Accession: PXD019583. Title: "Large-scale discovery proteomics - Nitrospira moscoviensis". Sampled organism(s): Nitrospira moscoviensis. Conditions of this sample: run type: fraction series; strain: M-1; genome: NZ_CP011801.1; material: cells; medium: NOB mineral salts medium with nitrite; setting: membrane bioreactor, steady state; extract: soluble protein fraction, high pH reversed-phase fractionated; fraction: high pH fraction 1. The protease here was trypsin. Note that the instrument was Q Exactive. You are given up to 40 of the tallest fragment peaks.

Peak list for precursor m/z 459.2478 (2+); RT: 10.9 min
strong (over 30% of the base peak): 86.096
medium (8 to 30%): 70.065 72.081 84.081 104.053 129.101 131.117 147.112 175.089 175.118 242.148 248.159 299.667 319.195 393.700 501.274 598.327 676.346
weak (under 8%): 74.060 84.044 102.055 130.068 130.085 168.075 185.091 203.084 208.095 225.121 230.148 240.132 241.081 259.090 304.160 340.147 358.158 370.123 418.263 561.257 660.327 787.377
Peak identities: imm V 72.08, imm T 74.06, imm E-H2O 84.04, imm K-NH3 84.08, imm L/I 86.10, imm E 102.06, y1-H2O 129.10, y1-NH3 130.09, y1 147.11, b2-NH3 225.12, y2-H2O 230.15, EE-H2O internal 241.08, b2 242.15, y2 248.16, EE internal 259.09, y3 319.20, EEV-H2O internal 340.15, EEV internal 358.16, y7-H2O++ 393.70, y4 418.26, y6 676.35, y7-NH3 787.38
Best match: LQEEVATK
Match probability: 99%
Alternative assignments: none
Modifications: none
Monoisotopic mass: 916.4866 Da
Precursor error: -6.0 ppm
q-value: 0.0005
Protein: Ferric uptake regulation protein (fur, A0A0K2G8T7)
Residues: 115-122
Residues whose order the peaks leave open: L1-Q2